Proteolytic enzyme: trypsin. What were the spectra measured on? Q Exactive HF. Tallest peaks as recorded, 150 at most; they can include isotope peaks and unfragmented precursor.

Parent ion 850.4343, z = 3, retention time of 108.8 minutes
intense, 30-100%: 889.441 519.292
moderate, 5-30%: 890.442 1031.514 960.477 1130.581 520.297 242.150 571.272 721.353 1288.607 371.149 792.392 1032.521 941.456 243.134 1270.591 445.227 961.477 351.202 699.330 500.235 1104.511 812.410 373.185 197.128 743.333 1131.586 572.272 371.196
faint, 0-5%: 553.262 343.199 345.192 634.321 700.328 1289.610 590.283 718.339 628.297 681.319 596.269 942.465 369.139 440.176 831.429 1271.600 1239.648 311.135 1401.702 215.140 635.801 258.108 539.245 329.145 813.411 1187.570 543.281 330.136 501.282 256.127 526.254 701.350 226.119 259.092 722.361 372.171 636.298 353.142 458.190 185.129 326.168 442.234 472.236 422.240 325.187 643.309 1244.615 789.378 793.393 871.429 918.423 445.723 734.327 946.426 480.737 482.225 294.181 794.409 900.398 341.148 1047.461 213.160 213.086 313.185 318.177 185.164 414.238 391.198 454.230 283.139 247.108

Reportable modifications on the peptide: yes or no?
Modifications to report: none.

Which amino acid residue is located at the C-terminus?
K, lysine.

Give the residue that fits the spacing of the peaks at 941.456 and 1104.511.
Gap of 163.055 observed, consistent with residue mass 163.063 for tyrosine (Y).

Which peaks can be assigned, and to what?
294.181 y2, 351.202 y3, 422.240 y4, 519.292 y5, 634.321 y6, 721.353 y7, 792.392 y8, 889.441 y9, 445.227 y9²⁺, 960.477 y10, 1031.514 y11, 1130.581 y12, 242.150 b3, 371.196 b4, 500.235 b5, 571.272 b6, 628.297 b7, 699.330 b8, 812.410 b9, 941.456 b10, 1104.511 b11, 871.429 y9-H2O, 482.225 b5-H2O, 553.262 b6-H2O, 681.319 b8-H2O, 794.409 b9-H2O, 1288.607 b13-H2O, 343.199 a4, 543.281 a6, 185.129 AL internal, 185.164 IV-CO internal, 197.128 TI-H2O internal, 213.086 DP internal, 213.160 IV internal, 215.140 TI internal, 226.119 PAG internal, 243.134 LE internal, 256.127 PAS internal, 258.108 EAG internal, 259.092 EE internal, 313.185 AGAL internal, 329.145 EAGA internal, 341.148 DPAG internal, 373.185 PAGF internal, 539.245 PASDPA internal, 520.297 y5+i, 572.272 b6+i, 700.328 b8+i, 722.361 y7+i, 793.393 y8+i, 813.411 b9+i, 890.442 y9+i, 942.465 b10+i, 961.477 y10+i, 1032.521 y11+i, 1131.586 y12+i, 1289.610 b13-H2O+i

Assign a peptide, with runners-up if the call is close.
{"GALEEAGALEYTTIVAAPASDPAGFK": "99%"}

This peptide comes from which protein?
F0F1 ATP synthase subunit alpha (atpA, A0ACD4B1R8, Microbacterium maritypicum), residues 222 to 247.